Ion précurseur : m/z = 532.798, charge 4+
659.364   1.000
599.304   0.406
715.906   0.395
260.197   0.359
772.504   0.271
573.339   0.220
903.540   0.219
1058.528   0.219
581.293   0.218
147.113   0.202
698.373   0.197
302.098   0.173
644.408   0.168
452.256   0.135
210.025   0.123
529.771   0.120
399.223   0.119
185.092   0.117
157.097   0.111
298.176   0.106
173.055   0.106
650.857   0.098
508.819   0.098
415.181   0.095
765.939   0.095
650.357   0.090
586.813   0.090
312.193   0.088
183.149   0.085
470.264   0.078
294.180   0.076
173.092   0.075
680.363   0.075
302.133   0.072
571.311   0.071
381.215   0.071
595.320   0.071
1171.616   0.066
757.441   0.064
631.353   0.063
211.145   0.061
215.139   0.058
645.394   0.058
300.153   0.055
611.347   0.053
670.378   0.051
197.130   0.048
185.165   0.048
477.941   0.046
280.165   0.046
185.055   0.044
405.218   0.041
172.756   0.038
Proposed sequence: SPLTAEVLGDELMKIRDIK (very likely, 95%)
Modifications: none; Explained intensity: 81%; Bonds covered: 14 of 18; Precursor neutral mass: 2127.163 Da; Order not fixed by the main ion series: S1-P2, G9-D10, I15-D17
Peak assignments:
147.113 y1+
157.097 a2+
173.055 internal-GD
173.092 internal-TA
183.149 internal-PL-CO
185.092 b2+
197.130 internal-LT-H2O
211.145 internal-PL
215.139 internal-LT
260.197 y2+
280.165 b3-H2O+
294.180 internal-PLT-H2O
298.176 b3+
300.153 internal-AEV
302.098 internal-GDE
302.133 internal-TAE
312.193 internal-PLT
381.215 b4-H2O+
399.223 b4+
415.181 internal-LGDE
470.264 b5+
508.819 y8++
571.311 a6+
573.339 y9++
581.293 b6-H2O+
599.304 b6+
644.408 y5+
650.357 y11-H2O++
650.857 y11-NH3++
659.364 y11++
670.378 a7+
680.363 b7-H2O+
698.373 b7+
715.906 y12++
772.504 y6+
903.540 y7+

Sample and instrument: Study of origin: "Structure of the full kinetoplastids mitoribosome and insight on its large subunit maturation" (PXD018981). The study covers Leishmania tarentolae and Trypanosoma cruzi cruzi. Proteolytic enzyme: trypsin. Run on Q Exactive.